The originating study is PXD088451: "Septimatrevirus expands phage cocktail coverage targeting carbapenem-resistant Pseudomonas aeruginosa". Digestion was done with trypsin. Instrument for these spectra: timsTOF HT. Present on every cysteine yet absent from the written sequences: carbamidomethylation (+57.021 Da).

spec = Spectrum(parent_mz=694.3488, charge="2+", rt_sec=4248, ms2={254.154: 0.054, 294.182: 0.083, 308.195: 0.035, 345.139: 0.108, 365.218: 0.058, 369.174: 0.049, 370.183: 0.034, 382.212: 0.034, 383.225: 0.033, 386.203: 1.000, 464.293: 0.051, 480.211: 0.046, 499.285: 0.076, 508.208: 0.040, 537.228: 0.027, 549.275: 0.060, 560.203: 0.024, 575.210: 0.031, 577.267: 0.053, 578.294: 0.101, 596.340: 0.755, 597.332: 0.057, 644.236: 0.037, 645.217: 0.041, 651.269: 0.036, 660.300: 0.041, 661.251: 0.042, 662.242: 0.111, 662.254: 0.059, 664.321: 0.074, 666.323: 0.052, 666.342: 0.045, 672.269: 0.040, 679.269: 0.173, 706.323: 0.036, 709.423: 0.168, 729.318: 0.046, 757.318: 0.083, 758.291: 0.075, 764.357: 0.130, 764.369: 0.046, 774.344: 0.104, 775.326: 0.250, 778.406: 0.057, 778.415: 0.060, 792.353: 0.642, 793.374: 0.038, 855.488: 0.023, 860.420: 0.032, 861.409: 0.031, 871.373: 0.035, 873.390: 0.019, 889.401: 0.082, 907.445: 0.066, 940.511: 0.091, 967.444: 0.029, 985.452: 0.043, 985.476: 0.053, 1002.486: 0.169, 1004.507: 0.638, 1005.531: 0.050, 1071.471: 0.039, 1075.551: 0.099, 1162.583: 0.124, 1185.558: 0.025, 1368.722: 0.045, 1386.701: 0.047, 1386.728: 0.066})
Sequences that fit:
#1 SQEYGNIPLPVGN (almost certain)
Molecular formula: C61H94N16O21
Theoretical neutral mass: 1386.6779 Da
Explained intensity: 58%
Bond coverage: 6 of 12
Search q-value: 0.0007
Protein: Baseplate protein J-like barrel domain-containing protein (A0A6M4B7M4)
Neutral mass: 1386.683 Da
Termini: one end was not made by the enzyme
Residues whose order the peaks leave open: S1-E3, G5-N6, P10-N13
Assigned peaks:
mz,ion
308.195,int(PLP)
345.139,b3+
369.174,y4-NH3+
386.203,y4+
480.211,a4+
499.285,y5+
508.208,b4+
596.340,y6+
651.269,a6+
661.251,b6-H2O+
662.242,b6-NH3+
679.269,b6+
709.423,y7+
764.357,a7+
774.344,b7-H2O+
775.326,b7-NH3+
792.353,b7+
861.409,a8+
889.401,b8+
985.452,b9-NH3+
1002.486,b9+